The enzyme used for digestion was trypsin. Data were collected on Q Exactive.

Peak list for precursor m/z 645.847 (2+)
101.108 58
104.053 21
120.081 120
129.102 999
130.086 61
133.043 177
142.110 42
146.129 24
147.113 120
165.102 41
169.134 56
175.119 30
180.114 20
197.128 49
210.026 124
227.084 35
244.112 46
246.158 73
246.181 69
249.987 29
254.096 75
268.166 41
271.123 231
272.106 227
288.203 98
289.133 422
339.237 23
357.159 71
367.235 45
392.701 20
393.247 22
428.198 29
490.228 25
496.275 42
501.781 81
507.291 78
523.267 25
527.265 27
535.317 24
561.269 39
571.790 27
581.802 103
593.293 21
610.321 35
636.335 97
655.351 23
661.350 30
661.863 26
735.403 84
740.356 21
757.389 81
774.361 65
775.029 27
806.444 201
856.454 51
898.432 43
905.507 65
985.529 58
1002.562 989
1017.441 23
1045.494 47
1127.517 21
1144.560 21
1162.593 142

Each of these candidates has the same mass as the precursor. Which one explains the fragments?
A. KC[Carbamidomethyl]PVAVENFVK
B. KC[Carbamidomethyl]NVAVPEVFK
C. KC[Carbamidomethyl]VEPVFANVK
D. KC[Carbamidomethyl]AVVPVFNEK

A fits best. Totals of matched b and y ions: 19 for A, 9 for B, 10 for C and 9 for D.

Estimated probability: 99%
Annotated peaks: 101.108 a1 | 120.081 F immonium | 129.102 y1-H2O | 130.086 y1-NH3 | 133.043 C(cam) immonium | 147.113 y1 | 169.134 PV-CO internal | 197.128 PV internal | 246.181 y2 | 268.166 PVA internal | 271.123 b2-H2O | 272.106 b2-NH3 | 289.133 b2 | 357.159 C[Carbamidomethyl]PV internal | 367.235 PVAV internal | 392.701 b7 2+ | 393.247 y3 | 428.198 C[Carbamidomethyl]PVA internal | 490.228 VENF internal | 496.275 PVAVE internal | 501.781 y9 2+ | 507.291 y4 | 523.267 b9 2+ | 581.802 y10 2+ | 610.321 PVAVEN internal | 636.335 y5 | 655.351 b6 | 735.403 y6 | 806.444 y7 | 898.432 b8 | 905.507 y8 | 985.529 y9-NH3 | 1002.562 y9 | 1045.494 b9 | 1144.560 b10 | 1162.593 y10